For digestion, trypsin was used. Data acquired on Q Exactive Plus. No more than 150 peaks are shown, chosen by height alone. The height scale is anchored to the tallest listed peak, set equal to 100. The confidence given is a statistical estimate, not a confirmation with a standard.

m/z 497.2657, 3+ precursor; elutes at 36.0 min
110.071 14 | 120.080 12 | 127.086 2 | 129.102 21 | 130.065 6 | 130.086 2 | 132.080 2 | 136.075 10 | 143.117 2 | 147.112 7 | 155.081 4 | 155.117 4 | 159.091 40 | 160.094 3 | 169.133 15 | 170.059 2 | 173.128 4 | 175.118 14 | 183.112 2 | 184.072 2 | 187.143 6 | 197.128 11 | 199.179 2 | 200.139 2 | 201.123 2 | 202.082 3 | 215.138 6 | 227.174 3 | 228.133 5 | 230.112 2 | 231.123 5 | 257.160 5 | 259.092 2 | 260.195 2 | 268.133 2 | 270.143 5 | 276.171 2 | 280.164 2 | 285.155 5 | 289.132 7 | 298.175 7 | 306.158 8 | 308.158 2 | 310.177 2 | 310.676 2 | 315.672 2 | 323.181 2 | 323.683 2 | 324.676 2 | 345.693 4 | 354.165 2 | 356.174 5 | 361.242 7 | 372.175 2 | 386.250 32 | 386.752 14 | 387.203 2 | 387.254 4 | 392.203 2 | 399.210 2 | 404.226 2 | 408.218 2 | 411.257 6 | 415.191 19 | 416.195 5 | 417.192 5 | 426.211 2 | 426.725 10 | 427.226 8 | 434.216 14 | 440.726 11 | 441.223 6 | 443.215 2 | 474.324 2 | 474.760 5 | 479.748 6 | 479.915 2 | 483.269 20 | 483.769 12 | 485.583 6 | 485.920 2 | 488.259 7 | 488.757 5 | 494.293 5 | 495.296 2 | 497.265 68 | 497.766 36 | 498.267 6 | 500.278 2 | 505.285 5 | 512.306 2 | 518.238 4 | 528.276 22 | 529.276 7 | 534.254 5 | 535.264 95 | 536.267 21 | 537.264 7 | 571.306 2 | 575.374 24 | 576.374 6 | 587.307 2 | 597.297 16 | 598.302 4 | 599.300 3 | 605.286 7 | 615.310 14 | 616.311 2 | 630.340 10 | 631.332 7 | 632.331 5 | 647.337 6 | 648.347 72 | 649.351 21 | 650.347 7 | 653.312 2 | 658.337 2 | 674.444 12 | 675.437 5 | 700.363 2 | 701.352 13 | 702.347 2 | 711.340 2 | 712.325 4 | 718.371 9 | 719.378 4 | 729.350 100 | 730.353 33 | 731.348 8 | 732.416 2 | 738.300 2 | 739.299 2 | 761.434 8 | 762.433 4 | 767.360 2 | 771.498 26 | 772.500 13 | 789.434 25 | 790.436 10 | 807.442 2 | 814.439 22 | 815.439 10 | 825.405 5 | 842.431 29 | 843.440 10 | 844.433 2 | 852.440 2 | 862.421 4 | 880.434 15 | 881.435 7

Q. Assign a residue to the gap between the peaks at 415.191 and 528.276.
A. Observed 113.085, residue mass 113.084, matched to leucine or isoleucine (L/I).

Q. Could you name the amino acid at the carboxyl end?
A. R, arginine.

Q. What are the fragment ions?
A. y1 +R (175.118) | y2 +M (306.158) | y3 +Q (434.216) | y4 +T (535.264) | y4^2 (268.133) | y5 +L (648.347) | y5^2 (324.676) | y6 +I (761.434) | b3 +REE (415.191) | b4 +L (528.276) | b5 +S (615.310) | b5^2 (308.158) | b6 +N (729.350) | b7 +I (842.431) | b11^2 (658.337) | y2-NH3 (289.132) | y3-NH3 (417.192) | y4-NH3 (518.238) | y5-H2O (630.340) | y5-H2O^2 (315.672) | b5-H2O (597.297) | b6-H2O (711.340) | b6-NH3 (712.325) | b6-H2O^2 (356.174) | b7-NH3 (825.405) | a4 (500.278) | a6 (701.352) | a7 (814.439) | precursor^3 (497.265) | internal-LS-CO (173.128) | internal-LS-H2O (183.112) | internal-SN-H2O (184.072) | internal-LT-CO (187.143) | internal-LT-H2O (197.128) | internal-IL-CO (199.179) | internal-NI-CO (200.139) | internal-LS (201.123) | internal-SN (202.082) | internal-LT (215.138) | internal-IL (227.174) | internal-NI (228.133) | internal-TQ (230.112) | internal-EE (259.092) | internal-EEL-H2O (354.165) | internal-EEL (372.175) | b3 isotope (416.195) | b4 isotope (529.276) | y4 isotope (536.267) | b5-H2O isotope (598.302) | b5-H2O 2nd isotope (599.300) | b5 isotope (616.311) | y5 isotope (649.351) | b6 isotope (730.353) | y6 isotope (762.433) | a7 isotope (815.439) | b7 isotope (843.440)

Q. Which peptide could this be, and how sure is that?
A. REELSNILTQMR (near certain)

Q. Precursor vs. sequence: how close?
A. Calculated m/z: 497.2646; error: +2.3 ppm.